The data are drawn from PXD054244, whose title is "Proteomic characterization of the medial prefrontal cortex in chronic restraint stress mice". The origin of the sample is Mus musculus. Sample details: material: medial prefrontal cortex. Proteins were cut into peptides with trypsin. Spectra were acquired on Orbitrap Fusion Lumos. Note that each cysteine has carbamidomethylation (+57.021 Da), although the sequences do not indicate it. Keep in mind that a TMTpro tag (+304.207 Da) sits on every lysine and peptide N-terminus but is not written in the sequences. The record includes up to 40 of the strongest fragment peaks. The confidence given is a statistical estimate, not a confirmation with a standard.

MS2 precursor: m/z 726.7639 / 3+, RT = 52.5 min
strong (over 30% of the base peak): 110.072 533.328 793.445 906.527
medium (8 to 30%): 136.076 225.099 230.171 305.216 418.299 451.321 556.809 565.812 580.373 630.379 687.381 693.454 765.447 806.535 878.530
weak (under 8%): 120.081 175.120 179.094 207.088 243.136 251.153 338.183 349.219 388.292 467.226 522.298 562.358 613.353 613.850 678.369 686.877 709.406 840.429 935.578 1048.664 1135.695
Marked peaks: 451.321 y1 +K, 693.454 y3 +LE, 806.535 y4 +L, 935.578 y5 +E, 1048.664 y6 +L, 1135.695 y7 +S, 418.299 b1 +L, 533.328 b2 +D, 630.379 b3 +P, 793.445 b4 +Y, 906.527 b5 +L, 522.298 b6^2 +H, 565.812 b7^2 +S, 686.877 b9^2 +LE, 562.358 y2-H2O, 556.809 b7-H2O^2, 613.353 b8-H2O^2, 765.447 a4, 878.530 a5, 207.088 internal HS-H2O, 225.099 internal HS, 243.136 internal LE, 251.153 internal LH, 338.183 internal LHS, 467.226 internal HSLE, 110.072 Imm-H, 136.076 Imm-Y, 305.216 intact tag, 687.381 b9^2 iso1
Top candidate: LDPYLHSLELLEK (confidence 0.99)
Modified residues: only the fixed ones
Chemical formula: C89[13C]14H166N18[15N]4O28
Intensity explained: 88%
Bond coverage: 11 of 12
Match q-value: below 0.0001
Observed mass: 2177.270 Da